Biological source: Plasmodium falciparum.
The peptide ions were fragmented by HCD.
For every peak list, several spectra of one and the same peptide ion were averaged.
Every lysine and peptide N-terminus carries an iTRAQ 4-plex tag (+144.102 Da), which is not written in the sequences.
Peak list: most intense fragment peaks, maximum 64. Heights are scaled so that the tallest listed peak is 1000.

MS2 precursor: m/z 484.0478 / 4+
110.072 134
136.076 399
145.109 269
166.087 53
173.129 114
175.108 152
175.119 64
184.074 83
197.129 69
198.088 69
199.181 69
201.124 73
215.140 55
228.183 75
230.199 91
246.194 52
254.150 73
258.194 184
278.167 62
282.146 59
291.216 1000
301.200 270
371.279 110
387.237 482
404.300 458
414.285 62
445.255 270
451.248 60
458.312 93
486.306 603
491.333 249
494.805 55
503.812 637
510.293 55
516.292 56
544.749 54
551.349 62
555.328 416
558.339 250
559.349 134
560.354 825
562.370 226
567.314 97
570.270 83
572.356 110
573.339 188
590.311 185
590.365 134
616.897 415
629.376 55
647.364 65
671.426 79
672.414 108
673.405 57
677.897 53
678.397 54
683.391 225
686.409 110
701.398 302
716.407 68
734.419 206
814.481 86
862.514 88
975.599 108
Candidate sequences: {"IEVSQLLKGDASLK": 0.99}
PTMs: only the fixed ones | Monoisotopic mass: 1932.1621 Da | Share of listed intensity explained: 73% | Backbone bonds with an ion: 12 of 13
Marked peaks: whole tag 145.109, int. SL-CO 173.129, int. SL 201.124, a1+ 230.199, b1+ 258.194, y1+ 291.216, b2+ 387.237, y2+ 404.300, int. KGD 445.255, a3+ 458.312, b3+ 486.306, y3+ 491.333, y7-H2O++ 494.805, y7++ 503.812, int. KGDA 516.292, y8-H2O++ 551.349, b4-H2O+ 555.328, int. LKGD 558.339, int. LKGD isotope 559.349, y8++ 560.354, y4+ 562.370, b4+ 573.339, y9++ 616.897, y10-NH3++ 672.414, a5+ 673.405, b10-NH3++ 677.897, b10-NH3++ isotope 678.397, b5-H2O+ 683.391, b10++ 686.409, b5+ 701.398, y6-H2O+ 716.407, y6+ 734.419, b6+ 814.481